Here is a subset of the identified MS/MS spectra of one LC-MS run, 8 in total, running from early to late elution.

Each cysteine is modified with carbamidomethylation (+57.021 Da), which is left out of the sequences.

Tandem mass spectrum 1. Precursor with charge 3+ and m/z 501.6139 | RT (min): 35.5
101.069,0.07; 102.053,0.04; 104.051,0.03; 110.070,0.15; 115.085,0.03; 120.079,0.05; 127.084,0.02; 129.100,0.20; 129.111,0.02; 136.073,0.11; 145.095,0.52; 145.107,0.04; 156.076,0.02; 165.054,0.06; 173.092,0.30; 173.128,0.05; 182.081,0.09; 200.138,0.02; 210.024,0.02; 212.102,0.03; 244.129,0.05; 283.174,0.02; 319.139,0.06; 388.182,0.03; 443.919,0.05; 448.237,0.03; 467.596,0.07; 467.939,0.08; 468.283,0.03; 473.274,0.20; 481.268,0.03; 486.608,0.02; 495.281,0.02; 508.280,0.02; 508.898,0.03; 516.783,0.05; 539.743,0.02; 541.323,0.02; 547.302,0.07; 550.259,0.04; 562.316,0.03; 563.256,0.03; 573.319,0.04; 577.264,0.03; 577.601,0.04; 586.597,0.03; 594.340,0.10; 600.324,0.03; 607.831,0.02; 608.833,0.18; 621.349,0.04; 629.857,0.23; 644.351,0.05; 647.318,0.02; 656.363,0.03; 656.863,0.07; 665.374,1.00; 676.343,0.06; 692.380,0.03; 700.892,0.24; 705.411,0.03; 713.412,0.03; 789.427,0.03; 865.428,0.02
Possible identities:
1. TAAAGRGKLEVCRL picked at isotope +1 | secure, 99%
Chemical formula: C62H112N22O19S
Bond coverage: 8 of 13
Organism: Homo sapiens
Neutral mass: 1501.820 Da (M+1 peak)
Order taken from the database: G5-K8, C12-L14
Peak identities:
mz,ion
145.095,a2+
173.092,b2+
244.129,b3+
443.919,y12+++
448.237,y3+
467.596,y13+++
495.281,precursor-H2O+++
547.302,y4+
594.340,y10++
621.349,y11-NH3++
629.857,y11++
656.363,y12-H2O++
656.863,y12-NH3++
665.374,y12++
676.343,y5+
692.380,y13-NH3++
700.892,y13++
713.412,b8+
789.427,y6+

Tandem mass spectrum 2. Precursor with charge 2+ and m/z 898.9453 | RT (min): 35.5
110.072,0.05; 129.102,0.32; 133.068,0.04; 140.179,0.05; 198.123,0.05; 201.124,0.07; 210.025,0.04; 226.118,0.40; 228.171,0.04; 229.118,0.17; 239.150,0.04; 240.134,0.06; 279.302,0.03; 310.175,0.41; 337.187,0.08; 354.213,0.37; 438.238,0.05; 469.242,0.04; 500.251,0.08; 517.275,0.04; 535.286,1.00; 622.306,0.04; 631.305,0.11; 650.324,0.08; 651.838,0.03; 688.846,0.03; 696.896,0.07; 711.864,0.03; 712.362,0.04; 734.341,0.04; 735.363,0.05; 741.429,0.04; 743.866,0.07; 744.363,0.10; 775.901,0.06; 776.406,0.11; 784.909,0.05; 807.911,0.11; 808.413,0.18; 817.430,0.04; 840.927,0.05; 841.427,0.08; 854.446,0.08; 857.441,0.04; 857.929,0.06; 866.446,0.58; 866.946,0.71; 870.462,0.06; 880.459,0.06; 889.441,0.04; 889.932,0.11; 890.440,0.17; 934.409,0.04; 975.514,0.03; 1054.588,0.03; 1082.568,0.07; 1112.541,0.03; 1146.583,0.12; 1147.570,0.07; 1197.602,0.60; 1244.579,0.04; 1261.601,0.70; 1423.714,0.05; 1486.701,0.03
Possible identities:
1. DLVKCRM(+15.99)QVDPQKY picked at isotope +1 | secure, 98%
Chemical formula: C76H126N22O24S2
Bond coverage: 7 of 13
Organism: Homo sapiens
Neutral mass: 1795.876 Da (M+1 peak)
Order taken from the database: V3-V9
Peak identities:
mz,ion
201.124,a2+
229.118,b2+
310.175,y2+
354.213,int. PQK
438.238,y3+
469.242,int. DPQK
517.275,y4-H2O+
535.286,y4+
622.306,b10-H2O++
631.305,b10++
650.324,y5+
743.866,b12++
744.363,b12++ 13C
807.911,b13++
808.413,b13++ 13C
840.927,y13++
841.427,y13++ 13C
866.446,precursor-CH4SO++
866.946,precursor-CH4SO++ 13C
889.441,precursor-H2O++
889.932,precursor-NH3++
890.440,precursor-NH3++ 13C
1146.583,b9+
1197.602,b10-CH4SO+
1244.579,b10-NH3+
1261.601,b10+
1486.701,b12+

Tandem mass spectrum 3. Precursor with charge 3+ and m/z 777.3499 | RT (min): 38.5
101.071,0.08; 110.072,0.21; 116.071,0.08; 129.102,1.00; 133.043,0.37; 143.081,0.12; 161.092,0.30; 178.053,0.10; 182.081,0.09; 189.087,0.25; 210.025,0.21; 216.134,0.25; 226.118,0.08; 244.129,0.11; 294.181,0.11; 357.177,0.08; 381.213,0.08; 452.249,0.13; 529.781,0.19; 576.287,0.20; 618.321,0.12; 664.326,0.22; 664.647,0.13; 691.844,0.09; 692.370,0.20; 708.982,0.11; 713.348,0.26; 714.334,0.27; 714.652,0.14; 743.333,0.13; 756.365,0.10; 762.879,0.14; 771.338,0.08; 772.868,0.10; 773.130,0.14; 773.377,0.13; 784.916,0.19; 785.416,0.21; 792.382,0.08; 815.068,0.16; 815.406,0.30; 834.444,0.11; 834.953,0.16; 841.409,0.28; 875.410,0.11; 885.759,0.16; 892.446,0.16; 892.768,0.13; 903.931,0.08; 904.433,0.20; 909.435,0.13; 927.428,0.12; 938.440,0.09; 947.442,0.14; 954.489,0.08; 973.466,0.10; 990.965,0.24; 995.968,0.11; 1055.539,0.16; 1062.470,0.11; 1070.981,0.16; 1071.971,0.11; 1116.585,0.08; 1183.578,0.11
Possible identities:
1. TSCSSGSHDNIQTIQHQRSW picked at isotope +1 | secure, 99%
Chemical formula: C94H145N33O35S
Bond coverage: 10 of 19
Organism: Homo sapiens
Neutral mass: 2329.028 Da (M+1 peak)
Order taken from the database: G6-Q12, Q17-W20
Peak identities:
mz,ion
101.071,Imm-Q
110.072,Imm-H
133.043,Imm-C(cam)
161.092,a2+
189.087,b2+
357.177,y5++
576.287,y4+
713.348,y5+
743.333,y19+++
771.338,precursor-NH3+++
841.409,y6+
903.931,y15++
904.433,y15++ 13C
938.440,y16-H2O++
947.442,y16++
954.489,y7+
990.965,y17++
1055.539,y8+
1062.470,y18-NH3++
1070.981,y18++

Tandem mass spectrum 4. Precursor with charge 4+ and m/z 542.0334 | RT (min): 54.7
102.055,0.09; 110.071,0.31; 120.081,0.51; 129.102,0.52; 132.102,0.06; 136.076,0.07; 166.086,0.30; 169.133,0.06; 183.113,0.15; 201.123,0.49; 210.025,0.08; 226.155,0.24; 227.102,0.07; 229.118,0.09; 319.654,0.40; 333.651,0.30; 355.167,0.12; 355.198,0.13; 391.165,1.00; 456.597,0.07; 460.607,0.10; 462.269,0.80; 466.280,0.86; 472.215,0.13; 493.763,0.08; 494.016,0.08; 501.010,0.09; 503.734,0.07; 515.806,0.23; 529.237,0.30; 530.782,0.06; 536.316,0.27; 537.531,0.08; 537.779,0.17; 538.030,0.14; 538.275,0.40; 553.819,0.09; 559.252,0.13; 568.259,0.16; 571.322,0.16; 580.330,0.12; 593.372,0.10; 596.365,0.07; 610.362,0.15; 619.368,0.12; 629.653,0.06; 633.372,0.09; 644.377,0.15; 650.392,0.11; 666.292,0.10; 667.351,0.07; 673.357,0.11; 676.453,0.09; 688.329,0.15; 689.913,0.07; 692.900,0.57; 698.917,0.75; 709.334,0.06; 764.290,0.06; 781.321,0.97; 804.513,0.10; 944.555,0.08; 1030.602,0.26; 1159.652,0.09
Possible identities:
1. RGEEGHDPKEPEQLRKLF | secure, 99%
Chemical formula: C94H149N29O30
Bond coverage: 11 of 17
Organism: Homo sapiens
Neutral mass: 2164.104 Da
Order taken from the database: R1-E4, P11-E12, L14-K16
Peak identities:
mz,ion
102.055,Imm-E
110.071,Imm-H
120.081,Imm-F
166.086,y1+
226.155,y5+++
227.102,int. EP
333.651,b6++
355.198,int. PKE
391.165,b7++
462.269,y11+++
472.215,b4+
503.734,b9++
515.806,y8++
529.237,b5+
537.531,precursor-H2O++++
537.779,precursor-NH3++++
538.030,precursor-NH3++++ 13C
559.252,b10-H2O++
568.259,b10++
571.322,y9-H2O++
580.330,y9++
629.653,b16+++
644.377,y10++
666.292,b6+
667.351,b17+++
676.453,y5+
692.900,y11++
764.290,b7-NH3+
781.321,b7+
804.513,y6+
1030.602,y8+
1159.652,y9+

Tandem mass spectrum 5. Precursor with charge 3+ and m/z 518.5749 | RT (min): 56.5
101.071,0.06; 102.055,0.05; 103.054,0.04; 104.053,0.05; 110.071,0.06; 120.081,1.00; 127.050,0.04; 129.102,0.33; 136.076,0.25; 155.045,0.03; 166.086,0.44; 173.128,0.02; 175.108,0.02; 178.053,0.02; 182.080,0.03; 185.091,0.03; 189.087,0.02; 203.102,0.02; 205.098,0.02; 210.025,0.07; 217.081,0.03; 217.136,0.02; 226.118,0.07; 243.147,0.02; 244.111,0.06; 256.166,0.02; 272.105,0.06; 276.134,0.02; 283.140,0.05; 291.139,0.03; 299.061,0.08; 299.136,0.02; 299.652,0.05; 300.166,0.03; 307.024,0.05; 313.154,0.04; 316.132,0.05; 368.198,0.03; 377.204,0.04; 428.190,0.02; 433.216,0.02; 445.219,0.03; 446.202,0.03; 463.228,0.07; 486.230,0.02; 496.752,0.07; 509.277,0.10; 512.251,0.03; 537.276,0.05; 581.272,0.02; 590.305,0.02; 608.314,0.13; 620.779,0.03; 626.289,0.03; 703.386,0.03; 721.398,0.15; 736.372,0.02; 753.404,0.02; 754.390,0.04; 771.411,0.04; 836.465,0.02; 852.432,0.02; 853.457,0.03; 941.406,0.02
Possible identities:
1. GNKYYEDNKQFF picked at isotope +1 | probable, 90%
Chemical formula: C72H97N17O22
Bond coverage: 5 of 11
Organism: Homo sapiens
Neutral mass: 1552.703 Da (M+1 peak)
Order taken from the database: G1-K3, E6-Q10
Peak identities:
mz,ion
101.071,Imm-Q
102.055,Imm-E
120.081,Imm-F
136.076,Imm-Y
155.045,b2-NH3+
166.086,y1+
243.147,int. NK
276.134,int. QF
283.140,b3-NH3+
300.166,b3+
313.154,y2+
445.219,b4-H2O+
446.202,b4-NH3+
463.228,b4+
486.230,int. DNKQ
620.779,b10++
626.289,b5+

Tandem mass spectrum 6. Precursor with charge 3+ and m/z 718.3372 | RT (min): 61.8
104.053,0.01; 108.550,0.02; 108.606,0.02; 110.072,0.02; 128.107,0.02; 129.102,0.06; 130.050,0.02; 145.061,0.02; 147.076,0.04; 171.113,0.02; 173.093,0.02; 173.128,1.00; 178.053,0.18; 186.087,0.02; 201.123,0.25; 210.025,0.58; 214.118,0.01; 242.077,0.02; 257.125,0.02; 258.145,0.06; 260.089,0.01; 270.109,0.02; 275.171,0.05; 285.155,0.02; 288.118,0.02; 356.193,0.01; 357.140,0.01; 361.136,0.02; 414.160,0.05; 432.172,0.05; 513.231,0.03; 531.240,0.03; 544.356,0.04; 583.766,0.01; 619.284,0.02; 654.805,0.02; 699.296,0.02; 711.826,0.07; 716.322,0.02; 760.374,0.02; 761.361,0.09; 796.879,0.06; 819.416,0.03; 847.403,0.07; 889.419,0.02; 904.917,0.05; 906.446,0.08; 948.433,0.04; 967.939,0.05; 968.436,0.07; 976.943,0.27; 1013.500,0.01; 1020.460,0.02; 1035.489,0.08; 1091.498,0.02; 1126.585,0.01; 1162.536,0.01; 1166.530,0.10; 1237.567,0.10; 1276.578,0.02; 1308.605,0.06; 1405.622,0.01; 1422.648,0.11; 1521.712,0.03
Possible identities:
1. SLGSDTAVNAAMESCDRIKQ | secure, 99%
Chemical formula: C85H145N27O34S2
Bond coverage: 16 of 19
Organism: Homo sapiens
Neutral mass: 2151.990 Da
Order taken from the database: S1-L2, C15-D16, R17-I18
Peak identities:
mz,ion
104.053,Imm-M
130.050,y1-NH3+
145.061,int. GS
147.076,y1+
171.113,int. LG
173.093,int. TA
173.128,a2+
186.087,int. NA
201.123,b2+
214.118,int. VN
242.077,int. GSD-H2O
257.125,int. NAA
258.145,b3+
260.089,int. GSD
270.109,int. DTA-H2O
275.171,y2+
285.155,int. AVN
288.118,int. DTA
356.193,int. AVNA
361.136,int. GSDT
544.356,y4+
583.766,y9++
619.284,y10++
654.805,y11++
711.826,y12++
761.361,y13++
796.879,y14++
819.416,y6+
847.403,y15++
889.419,y7-NH3+
904.917,y16++
906.446,y7+
948.433,y17++
967.939,y18-H2O++
968.436,y18-NH3++
976.943,y18++
1035.489,y8+
1166.530,y9+
1237.567,y10+
1308.605,y11+
1405.622,y12-NH3+
1422.648,y12+
1521.712,y13+

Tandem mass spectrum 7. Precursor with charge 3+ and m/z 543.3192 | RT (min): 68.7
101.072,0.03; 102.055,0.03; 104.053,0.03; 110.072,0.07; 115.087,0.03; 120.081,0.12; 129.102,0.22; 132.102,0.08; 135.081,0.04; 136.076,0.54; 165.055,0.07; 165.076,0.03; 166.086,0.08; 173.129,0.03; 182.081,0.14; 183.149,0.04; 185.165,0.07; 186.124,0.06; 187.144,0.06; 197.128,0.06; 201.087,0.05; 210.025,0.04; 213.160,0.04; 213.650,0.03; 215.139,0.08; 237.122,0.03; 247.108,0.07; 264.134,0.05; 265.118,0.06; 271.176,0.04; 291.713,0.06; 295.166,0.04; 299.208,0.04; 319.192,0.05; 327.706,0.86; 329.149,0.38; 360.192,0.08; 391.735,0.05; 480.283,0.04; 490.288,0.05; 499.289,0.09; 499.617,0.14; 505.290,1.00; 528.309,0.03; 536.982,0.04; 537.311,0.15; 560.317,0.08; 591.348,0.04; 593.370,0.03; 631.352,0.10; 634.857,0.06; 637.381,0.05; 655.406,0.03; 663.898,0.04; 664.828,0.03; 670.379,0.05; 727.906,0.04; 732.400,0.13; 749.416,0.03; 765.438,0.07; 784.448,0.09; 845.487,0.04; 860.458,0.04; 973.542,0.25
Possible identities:
1. RLRLDQLTANSARL picked at isotope +1 | secure, 99%
Chemical formula: C68H123N25O21
Bond coverage: 9 of 13
Organism: Homo sapiens
Neutral mass: 1626.936 Da (M+1 peak)
Order taken from the database: R1-R3, L4-D5, N10-S11
Peak identities:
mz,ion
101.072,Imm-Q
132.102,y1+
213.650,b3++
271.176,y2-NH3+
319.192,b5-NH3++
327.706,b5++
391.735,b6++
490.288,b8-NH3++
536.982,precursor-H2O+++
537.311,precursor-NH3+++
560.317,y5+
631.352,y6+
634.857,b11++
637.381,b5-NH3+
670.379,b12++
732.400,y7+
765.438,b6-NH3+
845.487,y8+
973.542,y9+

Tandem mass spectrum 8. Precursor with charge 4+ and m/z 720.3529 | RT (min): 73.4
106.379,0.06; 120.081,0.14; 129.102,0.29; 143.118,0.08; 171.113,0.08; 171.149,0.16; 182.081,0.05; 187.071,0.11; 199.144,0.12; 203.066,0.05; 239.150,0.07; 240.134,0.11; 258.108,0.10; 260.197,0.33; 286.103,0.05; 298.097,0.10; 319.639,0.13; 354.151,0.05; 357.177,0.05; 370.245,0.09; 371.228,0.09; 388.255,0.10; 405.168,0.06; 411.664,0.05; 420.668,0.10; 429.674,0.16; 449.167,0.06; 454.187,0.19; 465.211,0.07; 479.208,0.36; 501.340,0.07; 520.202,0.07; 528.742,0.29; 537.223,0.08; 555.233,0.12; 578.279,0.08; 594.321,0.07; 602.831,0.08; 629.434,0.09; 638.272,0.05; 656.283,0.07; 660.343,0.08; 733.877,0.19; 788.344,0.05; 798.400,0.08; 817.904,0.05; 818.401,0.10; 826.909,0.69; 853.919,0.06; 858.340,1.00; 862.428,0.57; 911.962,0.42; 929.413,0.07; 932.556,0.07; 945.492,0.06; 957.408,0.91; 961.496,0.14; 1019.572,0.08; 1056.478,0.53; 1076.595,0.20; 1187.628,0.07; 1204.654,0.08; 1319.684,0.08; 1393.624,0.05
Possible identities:
1. HCGVTTSDVVVAGEFDQGSSSEKIQKL | secure, 99%
Chemical formula: C121H196N34O45S
Bond coverage: 19 of 26
Organism: Bos taurus
Neutral mass: 2877.382 Da
Order taken from the database: H1-C2, G3-V4, S7-D8, S19-E22, K26-L27
Peak identities:
mz,ion
120.081,Imm-F
143.118,int. VA-CO
171.113,int. VA
171.149,int. VV-CO
187.071,int. GE
199.144,int. VV
203.066,int. SD
258.108,int. AGE
260.197,y2+
298.097,b2+
319.639,b6-H2O++
357.177,int. VAGE
370.245,y3-H2O+
371.228,y3-NH3+
388.255,y3+
420.668,b8-H2O++
429.674,b8++
449.167,int. GEFD
454.187,b4+
479.208,b9++
501.340,y4+
520.202,int. EFDQ
528.742,b10++
537.223,b5-H2O+
555.233,b5+
578.279,b11++
594.321,y11-NH3++
602.831,y11++
629.434,y5+
638.272,b6-H2O+
656.283,b6+
660.343,y12++
733.877,y13++
798.400,y14++
817.904,y15-H2O++
818.401,y15-NH3++
826.909,y15++
853.919,y16-NH3++
858.340,b8+
862.428,y16++
911.962,y17++
929.413,a9+
957.408,b9+
961.496,y18++
1019.572,y9+
1056.478,b10+
1076.595,y10+
1187.628,y11-NH3+
1204.654,y11+
1319.684,y12+

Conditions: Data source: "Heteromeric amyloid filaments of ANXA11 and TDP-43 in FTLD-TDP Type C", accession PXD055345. Sample source (organism): Homo sapiens. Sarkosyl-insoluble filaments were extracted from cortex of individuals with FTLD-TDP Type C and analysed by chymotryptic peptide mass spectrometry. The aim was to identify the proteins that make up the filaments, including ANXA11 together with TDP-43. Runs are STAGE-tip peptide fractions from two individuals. The digestion used chymotrypsin. How were the spectra acquired? On Q Exactive Plus, using HCD.